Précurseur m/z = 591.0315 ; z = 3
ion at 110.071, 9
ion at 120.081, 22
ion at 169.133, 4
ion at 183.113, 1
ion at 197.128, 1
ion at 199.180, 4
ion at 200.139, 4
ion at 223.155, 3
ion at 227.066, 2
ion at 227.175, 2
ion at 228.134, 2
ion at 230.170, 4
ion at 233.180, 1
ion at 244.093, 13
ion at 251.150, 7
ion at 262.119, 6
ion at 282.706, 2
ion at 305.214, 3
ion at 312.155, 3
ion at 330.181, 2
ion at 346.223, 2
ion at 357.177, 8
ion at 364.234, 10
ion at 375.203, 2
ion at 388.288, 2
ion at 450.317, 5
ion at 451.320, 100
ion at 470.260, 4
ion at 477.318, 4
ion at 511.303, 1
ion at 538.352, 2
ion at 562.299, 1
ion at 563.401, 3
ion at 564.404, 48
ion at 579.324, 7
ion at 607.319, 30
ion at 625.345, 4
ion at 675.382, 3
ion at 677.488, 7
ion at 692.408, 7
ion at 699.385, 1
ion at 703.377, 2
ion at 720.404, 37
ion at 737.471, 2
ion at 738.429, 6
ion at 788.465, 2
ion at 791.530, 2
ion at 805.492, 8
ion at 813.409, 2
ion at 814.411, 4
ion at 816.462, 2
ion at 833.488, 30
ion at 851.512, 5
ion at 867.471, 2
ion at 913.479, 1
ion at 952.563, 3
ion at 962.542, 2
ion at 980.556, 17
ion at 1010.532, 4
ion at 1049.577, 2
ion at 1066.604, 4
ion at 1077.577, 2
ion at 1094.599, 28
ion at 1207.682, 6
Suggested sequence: DQLLHILFNLIK(+304.21), probability 0.99
Theoretical neutral mass: 1770.0728 Da; Precursor mass error: -0.1 ppm; Share of listed intensity explained: 86%; Bond coverage: 10 of 11; Protein match: RAB11-binding protein RELCH (Relch, A0A8I5ZRA1); Location: 570-581
What each peak is:
- y1, 451.320
- y2, 564.404
- b6, 720.404
- b7, 833.488
- b5, 607.319
- b9, 1094.599
- imm F, 120.081
- b8, 980.556
- b2, 244.093
- internal-LLH, 364.234
- imm H, 110.071
- b3, 357.177
- a7, 805.492
- internal-LH, 251.150
- a6, 692.408
- a5, 579.324
- y3, 677.488
- b10, 1207.682
- internal-FN, 262.119
- internal-LLHI, 477.318
- a9, 1066.604
- internal-NL-CO, 200.139
- b4, 470.260
- internal-LL-CO, 199.180
- tag ion, 305.214
- a8, 952.563
- internal-LH-CO, 223.155
- b2-NH3, 227.066
- y4, 791.530
- y2²⁺, 282.706
- b7-NH3, 816.462
- internal-LFN, 375.203
- internal-NL, 228.134
- b6-NH3, 703.377
- b9-NH3, 1077.577
- internal-LL, 227.175
- b8-H2O, 962.542
- internal-HILF, 511.303

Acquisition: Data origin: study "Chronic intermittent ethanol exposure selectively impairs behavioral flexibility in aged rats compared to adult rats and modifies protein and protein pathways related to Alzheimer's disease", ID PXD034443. organism=Rattus norvegicus. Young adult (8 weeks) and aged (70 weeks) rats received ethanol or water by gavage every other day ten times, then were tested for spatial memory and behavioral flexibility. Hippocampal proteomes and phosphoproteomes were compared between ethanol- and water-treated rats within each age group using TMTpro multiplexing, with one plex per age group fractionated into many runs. Conditions of this sample: material: hippocampus; time: young adult (8 weeks old at start); tmt mix: ethanol gavage and water gavage rats; fraction: 22. Digestion: trypsin. The spectra were recorded on Q Exactive HF.